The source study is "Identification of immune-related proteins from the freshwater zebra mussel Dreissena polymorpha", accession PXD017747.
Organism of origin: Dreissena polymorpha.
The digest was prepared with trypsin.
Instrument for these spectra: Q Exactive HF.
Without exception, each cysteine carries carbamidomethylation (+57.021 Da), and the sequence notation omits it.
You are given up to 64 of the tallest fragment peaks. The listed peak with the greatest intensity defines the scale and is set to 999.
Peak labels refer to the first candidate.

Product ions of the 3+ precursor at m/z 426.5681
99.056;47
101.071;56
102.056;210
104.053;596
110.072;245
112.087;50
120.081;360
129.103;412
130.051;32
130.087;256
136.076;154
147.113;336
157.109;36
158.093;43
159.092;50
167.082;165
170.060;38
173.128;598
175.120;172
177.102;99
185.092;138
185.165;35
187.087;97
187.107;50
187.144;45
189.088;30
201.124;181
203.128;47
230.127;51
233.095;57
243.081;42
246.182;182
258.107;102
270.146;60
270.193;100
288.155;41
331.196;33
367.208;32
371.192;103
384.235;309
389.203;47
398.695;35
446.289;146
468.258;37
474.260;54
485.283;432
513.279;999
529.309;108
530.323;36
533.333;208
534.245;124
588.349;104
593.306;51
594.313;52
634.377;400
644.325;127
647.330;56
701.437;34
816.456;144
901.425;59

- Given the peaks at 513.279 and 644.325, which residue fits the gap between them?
  Here the gap is 131.046, a match for methionine (M) with its residue mass of 131.040.

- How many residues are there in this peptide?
  11 residues in total.

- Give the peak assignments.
  147.113 -> y1, 246.182 -> y2, 533.333 -> y5, 634.377 -> y6, 270.193 -> b2, 384.235 -> b3, 513.279 -> b4, 644.325 -> b5, 129.103 -> y1-H2O, 130.087 -> y1-NH3, 367.208 -> b3-NH3, 901.425 -> b8-H2O, 485.283 -> a4, 173.128 -> int. SL-CO, 189.088 -> int. TS, 201.124 -> int. SL, 233.095 -> int. MT, 270.146 -> int. SSL-H2O, 288.155 -> int. SSL, 389.203 -> int. TSSL, 102.056 -> imm. E, 104.053 -> imm. M, 112.087 -> imm. R-NH3

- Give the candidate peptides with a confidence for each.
  RINEMTSSLVK, probability 99%

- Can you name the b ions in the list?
  b2, b3, b4 and b5.

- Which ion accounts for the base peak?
  m/z 513.279 is b4: the first 4 residues (RINE), charge 1+.